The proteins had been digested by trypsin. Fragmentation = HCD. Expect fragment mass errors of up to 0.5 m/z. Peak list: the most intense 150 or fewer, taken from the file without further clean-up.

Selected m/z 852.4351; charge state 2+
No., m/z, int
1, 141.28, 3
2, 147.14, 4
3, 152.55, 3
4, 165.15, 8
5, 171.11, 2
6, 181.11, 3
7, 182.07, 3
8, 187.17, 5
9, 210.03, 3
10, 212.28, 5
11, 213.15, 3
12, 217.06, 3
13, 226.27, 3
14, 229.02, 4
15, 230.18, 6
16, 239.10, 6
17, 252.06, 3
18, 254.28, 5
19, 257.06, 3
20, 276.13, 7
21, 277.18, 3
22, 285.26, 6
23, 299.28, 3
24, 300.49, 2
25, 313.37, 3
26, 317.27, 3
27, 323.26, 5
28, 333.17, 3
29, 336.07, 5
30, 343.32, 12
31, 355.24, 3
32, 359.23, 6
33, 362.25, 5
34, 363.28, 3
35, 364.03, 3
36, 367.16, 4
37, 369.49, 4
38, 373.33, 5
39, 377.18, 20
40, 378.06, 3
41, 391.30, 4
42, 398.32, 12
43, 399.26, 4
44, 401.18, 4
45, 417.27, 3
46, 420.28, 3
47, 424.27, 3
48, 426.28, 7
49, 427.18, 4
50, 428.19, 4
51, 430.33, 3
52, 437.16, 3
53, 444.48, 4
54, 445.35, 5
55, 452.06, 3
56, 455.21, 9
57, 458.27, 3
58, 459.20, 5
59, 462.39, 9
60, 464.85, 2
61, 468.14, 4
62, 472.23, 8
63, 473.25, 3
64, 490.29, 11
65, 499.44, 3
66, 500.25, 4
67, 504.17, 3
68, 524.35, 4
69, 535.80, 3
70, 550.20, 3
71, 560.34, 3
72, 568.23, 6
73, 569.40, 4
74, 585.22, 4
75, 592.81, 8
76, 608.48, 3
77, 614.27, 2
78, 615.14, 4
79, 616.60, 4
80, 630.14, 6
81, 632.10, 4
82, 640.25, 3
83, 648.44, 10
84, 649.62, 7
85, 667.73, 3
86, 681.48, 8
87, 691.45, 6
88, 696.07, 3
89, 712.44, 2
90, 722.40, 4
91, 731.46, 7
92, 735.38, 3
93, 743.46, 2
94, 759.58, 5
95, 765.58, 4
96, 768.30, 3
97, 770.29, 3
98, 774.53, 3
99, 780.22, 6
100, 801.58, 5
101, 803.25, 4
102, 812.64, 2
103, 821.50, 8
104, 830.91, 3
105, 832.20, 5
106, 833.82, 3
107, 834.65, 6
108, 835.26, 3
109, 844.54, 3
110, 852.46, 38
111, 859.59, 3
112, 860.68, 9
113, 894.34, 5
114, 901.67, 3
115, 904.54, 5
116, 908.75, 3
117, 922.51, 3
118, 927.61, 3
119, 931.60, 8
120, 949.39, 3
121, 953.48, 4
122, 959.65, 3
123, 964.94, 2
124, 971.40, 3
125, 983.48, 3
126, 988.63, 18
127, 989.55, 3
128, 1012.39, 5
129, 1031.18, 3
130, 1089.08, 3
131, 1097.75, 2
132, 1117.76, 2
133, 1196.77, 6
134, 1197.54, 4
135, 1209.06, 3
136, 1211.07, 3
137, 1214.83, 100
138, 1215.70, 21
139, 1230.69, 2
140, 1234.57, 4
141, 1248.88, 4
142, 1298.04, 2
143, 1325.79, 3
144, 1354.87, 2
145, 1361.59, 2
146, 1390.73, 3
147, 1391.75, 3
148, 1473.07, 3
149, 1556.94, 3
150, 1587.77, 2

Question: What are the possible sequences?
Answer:
- ITGAM[Oxidation]PEGATATDLALR | 99%

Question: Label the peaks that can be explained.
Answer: 1214.83: y(12); 1215.70: y(12) M+1; 988.63: y(10); 343.32: b(4); 490.29: b(5); 455.21: y(4)-NH3; 860.68: y(8); 462.39: a(5); 472.23: b(5)-H2O or y(4); 931.60: y(9); 359.23: y(3); 1196.77: y(12)-H2O; 254.28: b(3)-H2O; 759.58: y(7); 187.17: a(2); 989.55: y(10) M+1; 844.54: b(9)

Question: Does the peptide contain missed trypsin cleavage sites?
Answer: It has none.

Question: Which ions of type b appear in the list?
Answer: b4, b5 and b9.

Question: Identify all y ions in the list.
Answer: y3, y7, y8, y9, y10 and y12.